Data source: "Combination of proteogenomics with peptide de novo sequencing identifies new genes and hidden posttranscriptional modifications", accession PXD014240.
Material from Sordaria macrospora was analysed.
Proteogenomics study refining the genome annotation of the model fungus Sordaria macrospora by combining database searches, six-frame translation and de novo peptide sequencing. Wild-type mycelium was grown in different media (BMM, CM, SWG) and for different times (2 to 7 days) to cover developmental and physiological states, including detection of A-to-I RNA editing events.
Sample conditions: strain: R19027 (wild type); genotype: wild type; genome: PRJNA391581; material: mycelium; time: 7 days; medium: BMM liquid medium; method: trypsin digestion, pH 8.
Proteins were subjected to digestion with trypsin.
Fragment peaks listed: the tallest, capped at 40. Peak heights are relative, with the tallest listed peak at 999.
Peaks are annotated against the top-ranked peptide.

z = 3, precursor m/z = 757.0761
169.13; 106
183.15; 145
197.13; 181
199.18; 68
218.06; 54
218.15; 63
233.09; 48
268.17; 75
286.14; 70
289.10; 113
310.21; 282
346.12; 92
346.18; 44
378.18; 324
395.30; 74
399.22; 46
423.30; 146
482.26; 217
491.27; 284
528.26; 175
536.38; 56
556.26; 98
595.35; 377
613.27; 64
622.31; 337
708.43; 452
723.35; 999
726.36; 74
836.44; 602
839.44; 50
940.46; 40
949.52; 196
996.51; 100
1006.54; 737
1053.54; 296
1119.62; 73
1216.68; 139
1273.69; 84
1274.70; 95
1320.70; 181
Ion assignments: y2 +AK at 218.15 | y3 +C(cam) at 378.18 | y4 +L at 491.27 | y5 +M at 622.31 | y6 +T at 723.35 | y7 +I at 836.44 | y8 +L at 949.52 | y9 +G at 1006.54 | y10 +I at 1119.62 | y11 +P at 1216.68 | y12 +G at 1273.69 | b3 +LGD at 286.14 | b5 +PV at 482.26 | b6 +L at 595.35 | b7 +I at 708.43 | b10 +C(cam)GA at 996.51 | b11 +G at 1053.54 | b14 +PIG at 1320.70 | int(PV-CO) at 169.13 | int(PV) at 197.13 | int(C(cam)G) at 218.06 | int(TM) at 233.09 | int(GPI) at 268.17 | int(C(cam)GA) at 289.10 | int(PVL) at 310.21 | int(C(cam)GAG) at 346.12 | int(ITM) at 346.18 | int(PVLI) at 423.30 | y12 M+1 at 1274.70
Candidate: LGDPVLIC(cam)GAGPIGLITMLC(cam)AK
Conf.: secure
Mods: carbamidomethylation on C8 and carbamidomethylation on C20
Molecular formula: C100H173N25O28S3
Monoisotopic mass: 2268.2044 Da
Cleavages seen: 15 of 21
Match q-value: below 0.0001
Organism: Sordaria macrospora
Precursor neutral mass: 2268.206 Da
Residues whose order the peaks leave open: L1-D3, P4-V5, C8-A10, A21-K22